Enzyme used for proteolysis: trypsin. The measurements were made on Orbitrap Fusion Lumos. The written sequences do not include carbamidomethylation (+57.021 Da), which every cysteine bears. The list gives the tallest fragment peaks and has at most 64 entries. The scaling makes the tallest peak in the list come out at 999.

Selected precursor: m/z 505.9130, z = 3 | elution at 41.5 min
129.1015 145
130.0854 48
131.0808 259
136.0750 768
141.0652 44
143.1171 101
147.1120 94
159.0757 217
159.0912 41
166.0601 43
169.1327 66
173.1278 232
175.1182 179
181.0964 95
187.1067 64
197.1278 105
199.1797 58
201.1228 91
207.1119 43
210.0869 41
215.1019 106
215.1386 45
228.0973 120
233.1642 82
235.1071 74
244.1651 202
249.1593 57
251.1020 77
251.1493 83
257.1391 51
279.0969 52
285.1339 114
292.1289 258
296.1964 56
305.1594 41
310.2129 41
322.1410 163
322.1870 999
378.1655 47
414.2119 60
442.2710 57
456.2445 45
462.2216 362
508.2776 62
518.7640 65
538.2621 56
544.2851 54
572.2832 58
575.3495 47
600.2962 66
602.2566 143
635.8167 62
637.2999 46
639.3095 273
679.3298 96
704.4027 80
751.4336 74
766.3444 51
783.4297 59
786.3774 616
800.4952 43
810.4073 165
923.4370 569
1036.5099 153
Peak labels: 322.1870 (y2), 136.0750 (immonium Y), 786.3774 (y6), 923.4370 (y7), 462.2216 (y7++), 639.3095 (y5), 131.0808 (a2), 159.0757 (b2), 175.1182 (y1), 322.1410 (internal SAY), 228.0973 (b3-H2O), 285.1339 (internal HF), 679.3298 (y11++), 251.1493 (internal IH), 235.1071 (internal AY), 600.2962 (y9++), 518.7640 (y8++), 635.8167 (y10++), 414.2119 (internal YIH), 538.2621 (y4), 257.1391 (internal HF-CO), 141.0652 (b2-H2O), 207.1119 (internal AY-CO), 305.1594 (y2-NH3)
Hits:
1. ASSAYIHFTTDFR (0.99)
Modified residues: none
Theoretical neutral mass: 1514.7154 Da
Bond coverage: 10 of 12
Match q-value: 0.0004
Measured neutral mass: 1514.717 Da